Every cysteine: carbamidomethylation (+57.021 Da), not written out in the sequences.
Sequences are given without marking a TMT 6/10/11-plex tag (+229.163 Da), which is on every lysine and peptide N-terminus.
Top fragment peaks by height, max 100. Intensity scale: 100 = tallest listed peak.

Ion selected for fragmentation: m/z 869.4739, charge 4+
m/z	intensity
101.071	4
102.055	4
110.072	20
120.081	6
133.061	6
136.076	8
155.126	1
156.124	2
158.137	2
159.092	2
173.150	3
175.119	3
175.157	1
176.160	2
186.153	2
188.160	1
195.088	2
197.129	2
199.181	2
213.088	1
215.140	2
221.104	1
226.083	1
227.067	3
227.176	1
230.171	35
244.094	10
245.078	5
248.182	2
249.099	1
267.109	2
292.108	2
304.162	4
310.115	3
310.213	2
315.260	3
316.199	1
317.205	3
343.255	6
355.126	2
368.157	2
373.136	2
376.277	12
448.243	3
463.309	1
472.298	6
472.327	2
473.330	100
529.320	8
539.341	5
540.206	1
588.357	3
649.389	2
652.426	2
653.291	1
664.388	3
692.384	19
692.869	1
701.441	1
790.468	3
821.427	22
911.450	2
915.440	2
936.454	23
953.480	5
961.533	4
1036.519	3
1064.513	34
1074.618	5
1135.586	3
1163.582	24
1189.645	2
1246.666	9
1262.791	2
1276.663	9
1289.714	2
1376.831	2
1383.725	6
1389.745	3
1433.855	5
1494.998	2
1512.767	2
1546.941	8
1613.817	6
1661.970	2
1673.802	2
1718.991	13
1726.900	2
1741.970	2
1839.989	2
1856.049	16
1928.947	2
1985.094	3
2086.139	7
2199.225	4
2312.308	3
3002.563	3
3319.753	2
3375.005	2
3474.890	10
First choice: IEGYEDQVLITEHGDLGNGKFLDPK - 0.99
Molecular formula: C148[13C]12H251N34[15N]3O48; Calculated monoisotopic mass: 3473.8651 Da; Error: +0.4 ppm; Share of listed intensity explained: 80%; Bond coverage: 22 of 24; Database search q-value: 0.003; Organism: Homo sapiens; Neutral mass: 3473.866 Da
Explained peaks:
473.330 → y2+
230.171 → whole tag
1064.513 → b7+
1163.582 → b8+
936.454 → b6+
821.427 → b5+
110.072 → Imm-H
692.384 → b4+
1856.049 → y13+
1718.991 → y12+
376.277 → y1+
244.094 → int(DQ)
3474.890 → precursor+
1276.663 → b9+
1546.941 → y10+
529.320 → b3+
136.076 → Imm-Y
2086.139 → y15+
343.255 → b1+
472.298 → b2+
120.081 → Imm-F
1433.855 → y9+
245.078 → int(ED)
102.055 → Imm-E
101.071 → Imm-Q
2199.225 → y16+
1135.586 → a8+
310.115 → int(HGD)
227.067 → int(ED-H2O)
315.260 → a1+
1036.519 → a7+
3002.563 → b23+
664.388 → a4+
588.357 → y3+
2312.308 → y17+
1389.745 → b10+
1985.094 → y14+
195.088 → int(HG)
1661.970 → y11+
215.140 → int(IT)
199.181 → int(LI-CO)
355.126 → int(EDQ-H2O)
1262.791 → y7+
373.136 → int(EDQ)
197.129 → int(IT-H2O)
368.157 → int(TEH)
1928.947 → b15+
267.109 → int(EH)
1376.831 → y8+
213.088 → int(DP)
227.176 → int(LI)
249.099 → int(EH-H2O)
701.441 → y4+

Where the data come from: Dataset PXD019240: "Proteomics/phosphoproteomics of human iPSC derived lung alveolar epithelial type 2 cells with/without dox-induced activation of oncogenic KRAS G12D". This sample is of Homo sapiens origin. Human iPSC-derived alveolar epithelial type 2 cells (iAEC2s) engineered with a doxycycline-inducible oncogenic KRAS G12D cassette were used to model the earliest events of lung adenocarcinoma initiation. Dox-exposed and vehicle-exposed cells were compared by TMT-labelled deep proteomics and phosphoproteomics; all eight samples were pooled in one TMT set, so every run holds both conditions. Sample details: strain: iPSC line with NKX2-1 GFP and SFTPC tdTomato reporters; material: iPSC-derived alveolar epithelial type 2 cells; genotype: doxycycline-inducible KRAS G12D in AAVS1; extract: whole proteome; tmt mix: doxycycline vs vehicle. Peptides were generated by digestion with trypsin. Measured on Q Exactive HF-X. Multiply charged fragments may be listed at their singly charged m/z, since the data were charge-deconvoluted.